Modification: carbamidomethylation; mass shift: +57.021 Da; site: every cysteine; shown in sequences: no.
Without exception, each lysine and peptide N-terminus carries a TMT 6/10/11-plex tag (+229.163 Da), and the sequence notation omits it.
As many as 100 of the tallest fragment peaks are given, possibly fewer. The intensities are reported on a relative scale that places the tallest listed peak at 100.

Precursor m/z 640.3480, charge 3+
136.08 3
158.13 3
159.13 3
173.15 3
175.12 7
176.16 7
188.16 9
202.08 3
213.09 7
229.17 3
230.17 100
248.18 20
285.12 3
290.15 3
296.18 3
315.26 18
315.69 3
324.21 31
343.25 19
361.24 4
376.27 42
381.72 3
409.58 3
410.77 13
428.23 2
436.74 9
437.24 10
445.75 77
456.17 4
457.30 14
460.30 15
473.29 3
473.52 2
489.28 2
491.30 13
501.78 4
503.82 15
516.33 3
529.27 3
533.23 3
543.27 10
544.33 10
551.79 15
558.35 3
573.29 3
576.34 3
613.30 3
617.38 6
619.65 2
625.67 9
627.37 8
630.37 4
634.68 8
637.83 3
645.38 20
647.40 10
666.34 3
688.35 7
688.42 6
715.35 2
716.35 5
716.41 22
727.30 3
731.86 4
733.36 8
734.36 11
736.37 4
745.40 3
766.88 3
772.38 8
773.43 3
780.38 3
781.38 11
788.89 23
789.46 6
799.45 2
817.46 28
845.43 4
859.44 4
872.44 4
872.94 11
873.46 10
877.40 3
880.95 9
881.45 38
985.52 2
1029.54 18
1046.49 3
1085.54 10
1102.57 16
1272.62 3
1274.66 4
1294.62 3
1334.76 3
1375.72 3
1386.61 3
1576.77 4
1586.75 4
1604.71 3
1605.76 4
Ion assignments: 376.27 = y1 | 491.30 = y2 | 647.40 = y3 | 324.21 = y3++ | 381.72 = y4++ | 445.75 = y5++ | 1102.57 = y7 | 551.79 = y7++ | 1274.66 = y9 | 637.83 = y9++ | 688.35 = y10++ | 731.86 = y11++ | 1576.77 = y12 | 788.89 = y12++ | 343.25 = b1 | 457.30 = b2 | 544.33 = b3 | 645.38 = b4 | 716.41 = b5 | 817.46 = b6 | 1029.54 = b8 | 1272.62 = b10 | 772.38 = b12++ | 473.29 = y2-H2O | 630.37 = y3-NH3 | 315.69 = y3-NH3++ | 745.40 = y4-NH3 | 873.46 = y5-NH3 | 436.74 = y5-H2O++ | 1085.54 = y7-NH3 | 543.27 = y7-NH3++ | 780.38 = y12-NH3++ | 627.37 = b4-H2O | 799.45 = b6-H2O | 315.26 = a1 | 516.33 = a3 | 617.38 = a4 | 688.42 = a5 | 789.46 = a6 | 634.68 = parent-NH3+++ | 202.08 = int(NS) | 213.09 = int(PD) | 456.17 = int(PDQD) | 727.30 = int(PDQDRD) | 230.17 = tag ion | 437.24 = y5-H2O++ isotope
Peptide call: INSTATPDQDRDK
Estimated probability: 0.99
PTMs: only the fixed ones | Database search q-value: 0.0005 | Protein: STE20-like serine/threonine-protein kinase (SLK, Q9H2G2) | Location: 1092-1104 | Organism: Homo sapiens

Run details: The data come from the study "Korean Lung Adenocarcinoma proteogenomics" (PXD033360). Sample organism: Homo sapiens. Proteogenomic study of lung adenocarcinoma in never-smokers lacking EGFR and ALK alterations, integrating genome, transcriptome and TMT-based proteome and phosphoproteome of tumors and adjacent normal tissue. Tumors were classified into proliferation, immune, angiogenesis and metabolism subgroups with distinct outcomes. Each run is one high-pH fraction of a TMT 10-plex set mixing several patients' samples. Sample details: material: lung tissue; clinical group: never-smoker lung adenocarcinoma without EGFR or ALK alteration; extract: tryptic peptides, high-pH reversed-phase fraction, global proteome; fraction: 7. The protease here was trypsin. The spectra come from Q Exactive, and fragmentation was by HCD.